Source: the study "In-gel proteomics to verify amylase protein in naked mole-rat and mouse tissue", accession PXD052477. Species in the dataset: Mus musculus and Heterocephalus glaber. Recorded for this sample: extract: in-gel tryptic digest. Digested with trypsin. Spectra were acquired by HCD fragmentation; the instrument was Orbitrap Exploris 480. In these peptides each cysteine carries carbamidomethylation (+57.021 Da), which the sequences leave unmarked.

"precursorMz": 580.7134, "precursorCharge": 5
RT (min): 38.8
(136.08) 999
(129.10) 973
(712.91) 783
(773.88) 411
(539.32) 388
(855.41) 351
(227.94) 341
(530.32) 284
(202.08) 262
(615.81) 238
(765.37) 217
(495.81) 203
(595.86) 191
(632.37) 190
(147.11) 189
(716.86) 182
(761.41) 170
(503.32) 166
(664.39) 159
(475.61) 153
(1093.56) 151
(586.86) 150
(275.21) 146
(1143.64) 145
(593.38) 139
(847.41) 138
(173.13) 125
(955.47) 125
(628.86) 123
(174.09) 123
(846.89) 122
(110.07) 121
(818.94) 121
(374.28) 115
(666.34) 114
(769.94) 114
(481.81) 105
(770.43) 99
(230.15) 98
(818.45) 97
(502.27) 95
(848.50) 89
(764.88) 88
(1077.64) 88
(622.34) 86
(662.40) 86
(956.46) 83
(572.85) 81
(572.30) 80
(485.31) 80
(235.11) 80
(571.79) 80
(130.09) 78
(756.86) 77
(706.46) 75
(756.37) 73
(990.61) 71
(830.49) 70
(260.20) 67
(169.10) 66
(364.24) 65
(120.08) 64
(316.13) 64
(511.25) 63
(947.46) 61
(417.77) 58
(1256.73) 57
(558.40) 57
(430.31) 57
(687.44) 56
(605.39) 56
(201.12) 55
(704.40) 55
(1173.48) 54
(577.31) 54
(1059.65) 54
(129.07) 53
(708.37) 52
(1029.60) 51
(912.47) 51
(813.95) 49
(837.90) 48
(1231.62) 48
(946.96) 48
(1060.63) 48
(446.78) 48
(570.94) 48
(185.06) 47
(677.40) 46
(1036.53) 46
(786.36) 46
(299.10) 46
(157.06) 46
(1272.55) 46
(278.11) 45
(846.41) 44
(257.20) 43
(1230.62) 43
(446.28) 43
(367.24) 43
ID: TKLLHIQGVSLYNTTHGFQEEEVKK (very high)
Modifications: none
Molecular formula: C130H207N35O40
Mass error: +2.3 ppm
Explained intensity: 61%
Order not shown by the fragments: T1-K2, L3-H5, F18-Q19
What each peak is: Imm-H (110.07); Imm-F (120.08); y1-H2O (129.10); y1-NH3 (130.09); Imm-Y (136.08); y1 (147.11); int SL-CO (173.13); int SL (201.12); b2 (230.15); y2-H2O (257.20); y2 (275.21); int YN (278.11); int LLH (364.24); y3 (374.28); b7²⁺ (417.77); b8²⁺ (446.28); b8²⁺+i (446.78); y4-H2O (485.31); b9²⁺ (495.81); y4 (503.32); b10-H2O²⁺ (530.32); b10²⁺ (539.32); parent-NH3⁵⁺ (577.31); b11-H2O²⁺ (586.86); b5 (593.38); b11²⁺ (595.86); y10²⁺ (615.81); y5 (632.37); y11²⁺ (666.34); b12²⁺ (677.40); b6 (706.46); y12²⁺ (716.86); y6 (761.41); y13-H2O²⁺ (764.88); y13-NH3²⁺ (765.37); y13²⁺ (773.88); y14-H2O²⁺ (846.41); y14-NH3²⁺ (846.89); y14²⁺ (855.41); y16-NH3²⁺ (946.96); y16-NH3²⁺+i (947.46); y16²⁺ (955.47); b9 (990.61); y8 (1036.53); b10-H2O (1059.65); b10-NH3 (1060.63); b10 (1077.64); y9 (1093.56); y10 (1230.62); y10+i (1231.62)
Another precursor seems to contribute: NSNPALNDNLEKGLLK, 3+, precursor 580.65. Ions: b2 (202.08); y2 (260.20); b3 (316.13); y5 (558.40); y6 (687.44); y9 (1029.60); y10 (1143.64); y11 (1256.73)